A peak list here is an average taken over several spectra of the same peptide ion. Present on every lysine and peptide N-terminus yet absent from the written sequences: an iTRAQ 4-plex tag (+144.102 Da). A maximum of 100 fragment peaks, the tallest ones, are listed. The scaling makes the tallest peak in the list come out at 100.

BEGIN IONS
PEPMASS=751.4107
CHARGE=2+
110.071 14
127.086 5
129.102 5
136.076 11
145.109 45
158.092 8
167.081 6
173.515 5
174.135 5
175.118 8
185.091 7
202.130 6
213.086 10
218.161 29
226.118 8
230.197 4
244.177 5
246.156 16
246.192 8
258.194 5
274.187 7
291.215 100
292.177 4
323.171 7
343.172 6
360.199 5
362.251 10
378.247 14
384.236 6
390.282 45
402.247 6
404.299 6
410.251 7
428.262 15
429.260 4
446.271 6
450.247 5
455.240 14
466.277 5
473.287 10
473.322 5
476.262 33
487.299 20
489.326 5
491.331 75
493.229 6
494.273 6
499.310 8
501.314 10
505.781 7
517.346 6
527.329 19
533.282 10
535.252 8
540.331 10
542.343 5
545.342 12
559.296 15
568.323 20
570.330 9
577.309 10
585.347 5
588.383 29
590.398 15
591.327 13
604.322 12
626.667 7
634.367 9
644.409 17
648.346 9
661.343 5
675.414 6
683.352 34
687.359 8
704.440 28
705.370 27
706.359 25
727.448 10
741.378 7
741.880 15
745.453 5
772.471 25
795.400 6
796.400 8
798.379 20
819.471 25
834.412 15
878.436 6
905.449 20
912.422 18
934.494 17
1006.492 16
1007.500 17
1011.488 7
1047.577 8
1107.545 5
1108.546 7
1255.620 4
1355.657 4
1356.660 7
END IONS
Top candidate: FYLDDNVTVK
Confidence in the match: firm, 99%
Modifications: only the fixed ones | Calculated monoisotopic mass: 1500.8068 Da | Intensity explained: 39% | Order not fixed by the main ion series: none
Ions assigned:
mz,ion
291.215,y1
390.282,y2
491.331,y3
590.398,y4
704.440,y5
819.471,y6
934.494,y7
1047.577,y8
292.177,b1
455.240,b2
568.323,b3
683.352,b4
798.379,b5
912.422,b6
1011.488,b7
274.187,y1-17
473.322,y3-18
540.331,a3
136.076,immonium Y
145.109,cleaved tag

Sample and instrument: Sample species: Plasmodium falciparum. The fragments were produced by HCD.